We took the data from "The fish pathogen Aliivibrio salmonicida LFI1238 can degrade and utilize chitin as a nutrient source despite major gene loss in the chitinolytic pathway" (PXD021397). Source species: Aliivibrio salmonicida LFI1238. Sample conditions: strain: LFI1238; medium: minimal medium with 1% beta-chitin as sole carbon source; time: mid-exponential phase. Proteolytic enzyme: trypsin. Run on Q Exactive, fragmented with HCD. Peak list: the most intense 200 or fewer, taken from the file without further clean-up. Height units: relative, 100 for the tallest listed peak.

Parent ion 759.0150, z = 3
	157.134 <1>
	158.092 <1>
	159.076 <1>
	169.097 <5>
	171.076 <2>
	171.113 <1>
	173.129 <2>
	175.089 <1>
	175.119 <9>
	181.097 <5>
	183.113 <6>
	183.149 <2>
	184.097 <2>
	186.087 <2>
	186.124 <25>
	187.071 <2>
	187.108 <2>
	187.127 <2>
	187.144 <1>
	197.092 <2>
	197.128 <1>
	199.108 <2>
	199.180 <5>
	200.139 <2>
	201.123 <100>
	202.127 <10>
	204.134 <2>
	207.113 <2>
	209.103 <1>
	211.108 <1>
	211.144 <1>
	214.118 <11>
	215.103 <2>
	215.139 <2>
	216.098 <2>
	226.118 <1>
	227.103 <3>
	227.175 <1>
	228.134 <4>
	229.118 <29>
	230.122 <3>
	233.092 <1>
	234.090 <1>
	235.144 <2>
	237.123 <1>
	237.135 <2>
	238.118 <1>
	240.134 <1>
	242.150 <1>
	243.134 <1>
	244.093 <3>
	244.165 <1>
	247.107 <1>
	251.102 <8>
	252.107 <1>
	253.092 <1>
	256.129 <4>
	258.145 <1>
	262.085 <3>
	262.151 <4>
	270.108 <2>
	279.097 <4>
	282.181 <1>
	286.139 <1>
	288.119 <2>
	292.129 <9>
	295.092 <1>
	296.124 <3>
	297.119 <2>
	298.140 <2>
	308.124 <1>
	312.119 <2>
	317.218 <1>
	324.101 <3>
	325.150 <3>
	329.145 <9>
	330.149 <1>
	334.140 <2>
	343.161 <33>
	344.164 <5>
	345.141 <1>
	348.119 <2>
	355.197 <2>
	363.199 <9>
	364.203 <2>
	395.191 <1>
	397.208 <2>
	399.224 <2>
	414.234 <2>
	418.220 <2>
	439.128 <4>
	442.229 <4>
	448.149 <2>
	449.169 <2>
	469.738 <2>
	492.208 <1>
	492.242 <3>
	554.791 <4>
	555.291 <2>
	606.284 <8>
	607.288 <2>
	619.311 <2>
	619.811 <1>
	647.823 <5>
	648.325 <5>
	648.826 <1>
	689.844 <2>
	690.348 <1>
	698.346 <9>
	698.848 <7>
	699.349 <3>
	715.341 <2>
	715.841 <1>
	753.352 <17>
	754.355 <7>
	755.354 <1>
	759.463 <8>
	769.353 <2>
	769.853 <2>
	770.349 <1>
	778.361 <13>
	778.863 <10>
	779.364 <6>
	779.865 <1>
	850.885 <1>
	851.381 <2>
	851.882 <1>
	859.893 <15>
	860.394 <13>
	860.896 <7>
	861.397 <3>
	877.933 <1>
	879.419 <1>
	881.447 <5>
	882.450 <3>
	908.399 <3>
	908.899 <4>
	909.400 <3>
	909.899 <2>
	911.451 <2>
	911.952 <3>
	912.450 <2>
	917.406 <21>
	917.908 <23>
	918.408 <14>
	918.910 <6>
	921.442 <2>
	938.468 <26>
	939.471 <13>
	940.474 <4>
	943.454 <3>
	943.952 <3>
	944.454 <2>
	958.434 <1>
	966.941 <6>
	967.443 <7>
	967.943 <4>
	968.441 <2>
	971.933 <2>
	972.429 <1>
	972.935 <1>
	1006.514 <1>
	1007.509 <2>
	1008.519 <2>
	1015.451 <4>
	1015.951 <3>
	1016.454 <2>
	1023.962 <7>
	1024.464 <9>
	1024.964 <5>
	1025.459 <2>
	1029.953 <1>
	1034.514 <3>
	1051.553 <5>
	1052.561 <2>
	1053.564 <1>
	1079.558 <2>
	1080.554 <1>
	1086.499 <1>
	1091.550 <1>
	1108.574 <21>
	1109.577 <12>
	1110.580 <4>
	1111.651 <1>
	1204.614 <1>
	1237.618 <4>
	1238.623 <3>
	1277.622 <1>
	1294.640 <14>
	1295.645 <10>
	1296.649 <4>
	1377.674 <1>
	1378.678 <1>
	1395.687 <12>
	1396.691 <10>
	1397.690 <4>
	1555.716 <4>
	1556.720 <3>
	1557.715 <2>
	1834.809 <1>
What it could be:
* DINVDYC(+57.02)TGEGLGKFNETSR (99%)
Modified residues: carbamidomethylation on C7; Elemental formula: C95H147N27O36S; Monoisotopic mass: 2274.0223 Da; Error: +0.4 ppm; Matched intensity: 83%; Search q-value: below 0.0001; From protein: Lipoprotein (VSAL_I0919, B6EI93); Location: 73-92; Order taken from the database: D1-I2
Peak labels: 201.123 -> a2+, 343.161 -> b3+, 229.118 -> b2+, 938.468 -> y8+, 186.124 -> internal-GK, 917.908 -> y16++ isotope, 917.406 -> y16++, 1108.574 -> y10+, 753.352 -> y6+, 859.893 -> y15++, 1294.640 -> y12+, 918.408 -> y16++ 2nd isotope, 860.394 -> y15++ isotope, 939.471 -> y8+ isotope, 778.361 -> y14++, 1109.577 -> y10+ isotope, 1395.687 -> y13+, 214.118 -> internal-NV, 1295.645 -> y12+ isotope, 202.127 -> a2+ isotope, 1396.691 -> y13+ isotope, 778.863 -> y14++ isotope, 329.145 -> internal-NVD, 175.119 -> y1+, 363.199 -> y3+, 1024.464 -> y18++ isotope, 698.346 -> y13++, 606.284 -> y5+, 251.102 -> internal-DY-CO, 860.896 -> y15++ 2nd isotope, 1023.962 -> y18++, 698.848 -> y13++ isotope, 967.443 -> y17++ isotope, 754.355 -> y6+ isotope, 966.941 -> y17++, 779.364 -> y14++ 2nd isotope, 918.910 -> y16++ 3rd isotope, 647.823 -> y12++, 1051.553 -> y9+, 881.447 -> y7+, 344.164 -> b3+ isotope, 1024.964 -> y18++ 2nd isotope, 648.325 -> y12++ isotope, 1296.649 -> y12+ 2nd isotope, 262.151 -> y2+, 439.128 -> internal-DYC(+57.02), 1555.716 -> y14+, 228.134 -> internal-IN, 908.899 -> y16-NH3++, 967.943 -> y17++ 2nd isotope, 279.097 -> internal-DY, 442.229 -> b4+, 1237.618 -> y11+, 554.791 -> y10++, 1015.451 -> y18-NH3++, 1397.690 -> y13+ 2nd isotope, 940.474 -> y8+ 2nd isotope, 1110.580 -> y10+ 2nd isotope, 1238.623 -> y11+ isotope, 861.397 -> y15++ 3rd isotope, 1556.720 -> y14+ isotope, 324.101 -> internal-YC(+57.02), 908.399 -> y16-H2O++, 492.242 -> y4+, 1015.951 -> y18-NH3++ isotope, 262.085 -> internal-C(+57.02)T, 244.093 -> internal-NE, 325.150 -> b3-H2O+, 230.122 -> b2+ isotope, 882.450 -> y7+ isotope, 909.400 -> y16-NH3++ isotope, 699.349 -> y13++ 2nd isotope, 1016.454 -> y18-NH3++ 2nd isotope, 187.071 -> internal-GE, 1052.561 -> y9+ isotope, 769.853 -> y14-NH3++, 607.288 -> y5+ isotope, 187.127 -> internal-GK isotope, 909.899 -> y16-NH3++ 2nd isotope, 200.139 -> internal-IN-CO, 555.291 -> y10++ isotope, 851.381 -> y15-NH3++, 270.108 -> internal-TGE-H2O, 414.234 -> a4+, 769.353 -> y14-H2O++, 619.311 -> y11++, 187.108 -> internal-VD-CO, 448.149 -> internal-C(+57.02)TGE, 1025.459 -> y18++ 3rd isotope, 215.103 -> internal-VD, 921.442 -> y8-NH3+, 968.441 -> y17++ 3rd isotope, 469.738 -> y8++, 288.119 -> internal-TGE, 1557.715 -> y14+ 2nd isotope, 216.098 -> internal-NE-CO, 364.203 -> y3+ isotope, 492.208 -> internal-NVDY, 770.349 -> y14-NH3++ isotope, 159.076 -> internal-TG, 1091.550 -> y10-NH3+, 171.113 -> internal-GL, 211.108 -> b2-H2O+, 330.149 -> internal-NVD isotope, 779.865 -> y14++ 3rd isotope, 234.090 -> internal-C(+57.02)T-CO, 252.107 -> internal-DY-CO isotope, 1277.622 -> y12-NH3+, 958.434 -> y17-NH3++, 1053.564 -> y9+ 2nd isotope, 850.885 -> y15-H2O++, 345.141 -> internal-NET, 755.354 -> y6+ 2nd isotope, 851.882 -> y15-NH3++ isotope, 158.092 -> y1-NH3+, 619.811 -> y11++ isotope, 1377.674 -> y13-H2O+, 1378.678 -> y13-H2O+ isotope, 648.826 -> y12++ 2nd isotope